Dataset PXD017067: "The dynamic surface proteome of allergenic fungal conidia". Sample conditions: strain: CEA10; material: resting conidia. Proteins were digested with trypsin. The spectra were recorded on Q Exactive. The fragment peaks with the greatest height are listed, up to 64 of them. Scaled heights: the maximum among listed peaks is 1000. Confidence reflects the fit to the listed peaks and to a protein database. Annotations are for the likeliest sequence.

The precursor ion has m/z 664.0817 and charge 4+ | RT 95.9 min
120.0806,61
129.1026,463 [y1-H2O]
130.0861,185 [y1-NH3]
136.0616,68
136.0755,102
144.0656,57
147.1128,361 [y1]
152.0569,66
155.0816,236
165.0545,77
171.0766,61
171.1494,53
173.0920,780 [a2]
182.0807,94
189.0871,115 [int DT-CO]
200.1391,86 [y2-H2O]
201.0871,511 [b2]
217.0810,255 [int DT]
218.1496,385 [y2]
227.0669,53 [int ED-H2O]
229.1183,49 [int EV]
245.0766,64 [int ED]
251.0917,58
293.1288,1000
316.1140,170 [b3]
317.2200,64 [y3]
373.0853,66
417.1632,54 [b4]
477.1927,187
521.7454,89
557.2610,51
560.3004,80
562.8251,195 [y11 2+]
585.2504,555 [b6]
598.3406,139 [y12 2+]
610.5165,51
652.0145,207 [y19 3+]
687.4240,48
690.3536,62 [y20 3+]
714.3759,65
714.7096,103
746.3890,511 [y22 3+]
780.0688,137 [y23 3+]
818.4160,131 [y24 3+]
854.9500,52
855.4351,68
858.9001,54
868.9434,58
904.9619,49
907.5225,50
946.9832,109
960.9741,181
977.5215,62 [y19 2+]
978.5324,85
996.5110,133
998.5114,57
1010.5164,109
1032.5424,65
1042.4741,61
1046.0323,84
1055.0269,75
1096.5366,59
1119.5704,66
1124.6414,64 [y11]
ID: AEDTPADSRTEVGEAPVERAPSAVAK (90%)
Molecular formula: C110H181N33O43
Calculated mass: 2652.2991 Da
Precursor mass error: -0.5 ppm
Backbone bonds with an ion: 10 of 25
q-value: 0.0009
Precursor neutral mass: 2652.298 Da
Order not fixed by the main ion series: A1-E2, P5-A6, S8-E14, P16-A23